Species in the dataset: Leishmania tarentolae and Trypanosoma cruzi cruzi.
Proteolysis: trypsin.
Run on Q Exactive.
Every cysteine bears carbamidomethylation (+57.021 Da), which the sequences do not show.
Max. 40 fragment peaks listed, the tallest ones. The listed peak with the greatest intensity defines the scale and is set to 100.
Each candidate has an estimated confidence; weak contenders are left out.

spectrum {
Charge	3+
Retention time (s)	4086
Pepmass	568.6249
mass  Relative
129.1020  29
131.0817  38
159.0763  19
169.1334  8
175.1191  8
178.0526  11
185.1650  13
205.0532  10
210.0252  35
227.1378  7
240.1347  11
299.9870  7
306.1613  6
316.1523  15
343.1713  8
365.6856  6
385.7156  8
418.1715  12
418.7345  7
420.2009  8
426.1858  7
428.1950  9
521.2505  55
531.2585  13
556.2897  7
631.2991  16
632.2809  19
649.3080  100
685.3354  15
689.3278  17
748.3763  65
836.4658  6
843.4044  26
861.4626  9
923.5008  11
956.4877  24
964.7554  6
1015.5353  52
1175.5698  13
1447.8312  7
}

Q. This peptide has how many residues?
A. A total of 15 residues.

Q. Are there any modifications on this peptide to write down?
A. No, none to report.

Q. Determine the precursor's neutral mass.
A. A neutral mass of 1702.853 Da follows from (m/z − 1.00728) × 3.

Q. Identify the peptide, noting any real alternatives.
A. SAIEKCPGLVQTNMR, probability 99%

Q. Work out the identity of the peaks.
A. a2 at 131.0817, b2 at 159.0763, y1 at 175.1191, y2 at 306.1613, y5-18^2+ at 316.1523, y6-18^2+ at 365.6856, y3 at 420.2009, int CPGL at 428.1950, y4 at 521.2505, int IEKC at 531.2585, y5-18 at 631.2991, y5-17 at 632.2809, y5 at 649.3080, b6 at 689.3278, y6 at 748.3763, b8 at 843.4044, y7 at 861.4626, b9 at 956.4877, y9 at 1015.5353, y10 at 1175.5698

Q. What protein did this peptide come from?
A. Putative 60S ribosomal protein (C3747_35g121, A0A2V2VE32, Trypanosoma cruzi), residues 150 to 164 (not unique: other genes encoding it, 1).

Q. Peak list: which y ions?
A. y1, y2, y3, y4, y5, y6, y7, y9 and y10.

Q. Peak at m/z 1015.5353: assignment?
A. Ion y9 is the peak at m/z 1015.5353: the last 9 residues (PGLVQTNMR), charge 1+.

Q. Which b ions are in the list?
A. b2, b6, b8 and b9.